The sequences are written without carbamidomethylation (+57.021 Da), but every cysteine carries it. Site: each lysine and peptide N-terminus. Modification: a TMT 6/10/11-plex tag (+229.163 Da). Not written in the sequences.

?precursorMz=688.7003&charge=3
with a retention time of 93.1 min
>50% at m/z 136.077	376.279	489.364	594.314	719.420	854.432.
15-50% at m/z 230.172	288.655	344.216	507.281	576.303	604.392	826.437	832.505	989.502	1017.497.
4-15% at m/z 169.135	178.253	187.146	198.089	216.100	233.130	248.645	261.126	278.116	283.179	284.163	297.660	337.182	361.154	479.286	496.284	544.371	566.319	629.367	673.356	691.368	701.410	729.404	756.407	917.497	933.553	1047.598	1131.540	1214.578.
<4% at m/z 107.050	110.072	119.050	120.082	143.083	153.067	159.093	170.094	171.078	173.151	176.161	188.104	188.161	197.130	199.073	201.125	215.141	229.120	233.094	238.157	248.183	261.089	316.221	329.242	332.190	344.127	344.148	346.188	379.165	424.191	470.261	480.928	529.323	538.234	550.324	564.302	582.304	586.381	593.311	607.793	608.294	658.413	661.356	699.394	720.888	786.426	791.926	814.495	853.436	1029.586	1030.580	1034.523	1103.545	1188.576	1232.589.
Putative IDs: {"NYSPYYNTIDDLK": "99%"}
Calculated mass: 2063.0617 Da
Backbone bonds with an ion: 12 of 12
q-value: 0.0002
Source protein: Keratin, type I cytoskeletal 9 (KRT9, P35527)
Protein positions: 200-212
Observed mass: 2063.079 Da
Peak labels: 376.279 is y1, 489.364 is y2, 604.392 is y3, 719.420 is y4, 832.505 is y5, 933.553 is y6, 1047.598 is y7, 344.216 is b1, 507.281 is b2, 594.314 is b3, 691.368 is b4, 854.432 is b5, 1017.497 is b6, 1131.540 is b7, 1232.589 is b8, 586.381 is y3-H2O, 701.410 is y4-H2O, 814.495 is y5-H2O, 1029.586 is y7-H2O, 1030.580 is y7-NH3, 576.303 is b3-H2O, 673.356 is b4-H2O, 1214.578 is b8-H2O, 316.221 is a1, 479.286 is a2, 566.319 is a3, 826.437 is a5, 989.502 is a6, 1103.545 is a7, 187.146 is internal-TI-CO, 188.104 is internal-NT-CO, 197.130 is internal-TI-H2O, 198.089 is internal-NT-H2O, 201.125 is internal-ID-CO, 215.141 is internal-TI, 216.100 is internal-NT, 229.120 is internal-ID, 233.130 is internal-PY-CO, 261.126 is internal-PY, 278.116 is internal-YN, 344.148 is internal-IDD, 361.154 is internal-YNT-H2O, 379.165 is internal-YNT, 424.191 is internal-PYY, 538.234 is internal-PYYN, 136.077 is immonium Y, 230.172 is cleaved tag

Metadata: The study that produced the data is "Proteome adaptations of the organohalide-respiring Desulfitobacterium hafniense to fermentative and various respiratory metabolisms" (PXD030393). organism=Desulfitobacterium hafniense DCB-2. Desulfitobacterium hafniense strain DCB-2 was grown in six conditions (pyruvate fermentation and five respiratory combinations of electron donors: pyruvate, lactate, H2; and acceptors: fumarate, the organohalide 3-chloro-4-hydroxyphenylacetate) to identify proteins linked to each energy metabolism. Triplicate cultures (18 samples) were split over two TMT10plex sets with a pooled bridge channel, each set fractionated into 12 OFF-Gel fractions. Conditions of this sample: strain: DCB-2; material: cells; extract: OFF-Gel peptide fraction; fraction: 02. The sample was digested using trypsin. Data were collected with HCD fragmentation on Orbitrap Fusion Lumos.